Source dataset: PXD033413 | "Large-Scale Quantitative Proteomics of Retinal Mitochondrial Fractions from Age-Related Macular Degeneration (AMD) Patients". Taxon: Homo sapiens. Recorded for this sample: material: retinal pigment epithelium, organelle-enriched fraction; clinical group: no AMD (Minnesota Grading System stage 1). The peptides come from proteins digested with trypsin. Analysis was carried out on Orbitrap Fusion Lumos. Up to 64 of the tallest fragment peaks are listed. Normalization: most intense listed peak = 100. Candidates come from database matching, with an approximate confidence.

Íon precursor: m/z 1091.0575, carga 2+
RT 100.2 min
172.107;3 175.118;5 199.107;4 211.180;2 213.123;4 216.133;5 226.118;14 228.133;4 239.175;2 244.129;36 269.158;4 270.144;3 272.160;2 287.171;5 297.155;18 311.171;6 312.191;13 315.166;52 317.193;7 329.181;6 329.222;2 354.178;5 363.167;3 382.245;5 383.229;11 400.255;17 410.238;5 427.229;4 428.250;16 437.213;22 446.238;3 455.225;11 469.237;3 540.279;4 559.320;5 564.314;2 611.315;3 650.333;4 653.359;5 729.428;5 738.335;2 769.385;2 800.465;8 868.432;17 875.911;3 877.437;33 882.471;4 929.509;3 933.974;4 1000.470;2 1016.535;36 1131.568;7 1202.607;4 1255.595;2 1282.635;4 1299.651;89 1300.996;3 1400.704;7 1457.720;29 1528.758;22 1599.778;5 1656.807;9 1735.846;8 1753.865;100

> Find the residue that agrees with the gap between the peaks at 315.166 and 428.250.
The gap comes to 113.084. The residue that fits is leucine or isoleucine (L/I), residue mass 113.084.

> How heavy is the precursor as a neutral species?
2180.100 Da, i.e. (m/z − 1.00728) × 2.

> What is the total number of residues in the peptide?
It has 24 residues.

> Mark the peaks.
175.118 → y(1)
199.107 → int. TP
216.133 → a(3)
226.118 → b(3)-H2O
228.133 → int. GVA
244.129 → b(3)
270.144 → int. TPA
287.171 → a(4)
297.155 → b(4)-H2O
315.166 → b(4)
317.193 → y(3)
354.178 → int. PGAAG
400.255 → a(5)
410.238 → b(5)-H2O
428.250 → b(5)
446.238 → y(4)
455.225 → int. PGAAGT
559.320 → y(5)
564.314 → b(7)-H2O
650.333 → y(13) 2+
653.359 → b(8)
729.428 → y(7)
800.465 → y(8)
868.432 → y(19)-H2O 2+
877.437 → y(19) 2+
882.471 → b(11)
929.509 → y(9)
933.974 → y(20) 2+
1016.535 → y(10)
1131.568 → y(11)
1202.607 → y(12)
1282.635 → y(13)-NH3
1299.651 → y(13)
1400.704 → y(14)
1457.720 → y(15)
1528.758 → y(16)
1599.778 → y(17)
1656.807 → y(18)
1735.846 → y(19)-H2O
1753.865 → y(19)

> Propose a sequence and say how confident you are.
#1 SGVALPGAAGTPADSEAGLLEAAR (confidence 0.99)

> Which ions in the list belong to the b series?
b3, b4, b5, b8 and b11.

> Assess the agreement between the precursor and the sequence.
The error is -3.2 ppm relative to the theoretical m/z of 1091.0609.

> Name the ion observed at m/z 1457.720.
mz=1457.720; ion=y(15); description=the last 15 residues (GTPADSEAGLLEAAR), charge 1+

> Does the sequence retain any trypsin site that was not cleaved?
Count: 0.